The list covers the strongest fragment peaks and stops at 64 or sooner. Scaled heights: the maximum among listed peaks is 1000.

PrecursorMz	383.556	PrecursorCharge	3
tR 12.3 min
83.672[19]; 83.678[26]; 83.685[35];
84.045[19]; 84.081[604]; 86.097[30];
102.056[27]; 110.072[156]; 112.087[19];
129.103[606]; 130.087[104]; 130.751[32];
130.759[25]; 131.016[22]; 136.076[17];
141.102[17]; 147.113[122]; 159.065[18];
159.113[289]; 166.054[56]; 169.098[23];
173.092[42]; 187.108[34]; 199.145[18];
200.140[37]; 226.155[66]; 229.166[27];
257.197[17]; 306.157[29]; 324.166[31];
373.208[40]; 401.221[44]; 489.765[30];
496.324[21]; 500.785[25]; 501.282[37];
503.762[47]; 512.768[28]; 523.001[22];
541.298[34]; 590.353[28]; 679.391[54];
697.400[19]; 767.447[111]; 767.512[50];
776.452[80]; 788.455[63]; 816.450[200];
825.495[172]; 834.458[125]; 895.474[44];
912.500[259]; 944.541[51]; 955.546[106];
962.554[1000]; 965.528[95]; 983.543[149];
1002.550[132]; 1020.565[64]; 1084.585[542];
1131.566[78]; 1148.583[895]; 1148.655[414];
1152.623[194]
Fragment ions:
147.113: y(1) +K
373.208: y(3) +PE
541.298: y(5) +PA
697.400: y(6) +R
825.495: y(7) +K
962.554: y(8) +H
187.108: b(2) +SV
324.166: b(3) +H
776.452: b(7)
1002.550: b(9) +PE
129.103: y(1)-H2O
130.087: y(1)-NH3
679.391: y(6)-H2O
944.541: y(8)-H2O
169.098: b(2)-H2O
306.157: b(3)-H2O
590.353: b(5)-H2O
159.113: a(2)
1148.655: precursor
84.045: imm. E-H2O
84.081: imm. K-NH3
102.056: imm. E
110.072: imm. H
112.087: imm. R-NH3
Possible sequences:
1) SVHKRPAPEK (very high)
Modified residues: none
Chemical formula: C50H85N17O14
Theoretical neutral mass: 1147.6462 Da
Intensity explained: 52%
Taxon: Homo sapiens
Residues the ladder does not order: S1-V2, P6-A7, P8-E9

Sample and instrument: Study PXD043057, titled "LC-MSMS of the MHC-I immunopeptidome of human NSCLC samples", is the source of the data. The sample is from Homo sapiens. Recorded for this sample: material: lung tumor tissue; clinical group: non-small cell lung carcinoma; extract: MHC class I immunoprecipitation (W6/32), eluted peptides. The experiment did not involve protease digestion of the sample. The instrument in this experiment was orbitrap.